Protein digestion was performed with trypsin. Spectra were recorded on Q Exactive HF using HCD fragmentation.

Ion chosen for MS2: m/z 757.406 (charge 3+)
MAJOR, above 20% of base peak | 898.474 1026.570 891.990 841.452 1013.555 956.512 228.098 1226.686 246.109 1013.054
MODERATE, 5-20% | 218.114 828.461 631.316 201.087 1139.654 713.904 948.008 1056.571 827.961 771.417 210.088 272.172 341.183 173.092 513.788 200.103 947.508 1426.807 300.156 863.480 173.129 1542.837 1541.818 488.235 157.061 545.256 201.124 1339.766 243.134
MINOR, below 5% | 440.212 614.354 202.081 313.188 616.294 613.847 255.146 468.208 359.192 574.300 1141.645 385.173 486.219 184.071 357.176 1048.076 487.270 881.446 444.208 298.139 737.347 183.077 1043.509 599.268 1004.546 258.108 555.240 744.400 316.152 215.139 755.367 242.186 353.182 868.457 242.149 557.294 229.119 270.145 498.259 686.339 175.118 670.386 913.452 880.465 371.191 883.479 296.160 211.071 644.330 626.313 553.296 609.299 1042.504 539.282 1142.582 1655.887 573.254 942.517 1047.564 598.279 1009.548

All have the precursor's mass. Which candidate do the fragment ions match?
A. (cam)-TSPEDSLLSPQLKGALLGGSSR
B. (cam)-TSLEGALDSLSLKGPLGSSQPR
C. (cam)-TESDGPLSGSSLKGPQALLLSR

B. How many b and y ions does each candidate match? 4 for A, 29 for B and 2 for C.

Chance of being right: 85%
Marked peaks: 175.118 is y1 +R, 272.172 is y2 +P, 574.300 is y5 +SSQ, 631.316 is y6 +G, 744.400 is y7 +L, 841.452 is y8 +P, 898.474 is y9 +G, 1026.570 is y10 +K, 513.788 is y10 2+, 1139.654 is y11 +L, 1226.686 is y12 +S, 613.847 is y12 2+, 1339.766 is y13 +L, 670.386 is y13 2+, 1426.807 is y14 +S, 713.904 is y14 2+, 1541.818 is y15 +D, 771.417 is y15 2+, 827.961 is y16 2+ +L, 863.480 is y17 2+ +A, 891.990 is y18 2+ +G, 956.512 is y19 2+ +E, 1013.054 is y20 2+ +L, 1056.571 is y21 2+ +S, 246.109 is b2 +(cam)-TS, 359.192 is b3 +L, 488.235 is b4 +E, 545.256 is b5 +G, 616.294 is b6 +A, 255.146 is y2-NH3, 880.465 is y9-H2O, 881.446 is y9-NH3, 1009.548 is y10-NH3, 947.508 is y19-H2O 2+, 1004.546 is y20-NH3 2+, 1047.564 is y21-H2O 2+, 228.098 is b2-H2O, 341.183 is b3-H2O, 598.279 is b6-H2O, 218.114 is a2, 173.129 is int SL-CO, 201.124 is int SL, 215.139 is int LE-CO, 229.119 is int LD, 242.149 is int GAL, 242.186 is int LK, 243.134 is int LE, 258.108 is int EGA, 298.139 is int LDS-H2O, 300.156 is int LEG, 316.152 is int LDS, 357.176 is int GALD, 371.191 is int LEGA, 614.354 is y12 2+ isotope, 828.461 is y16 2+ isotope, 948.008 is y19-H2O 2+ isotope, 1013.555 is y20 2+ isotope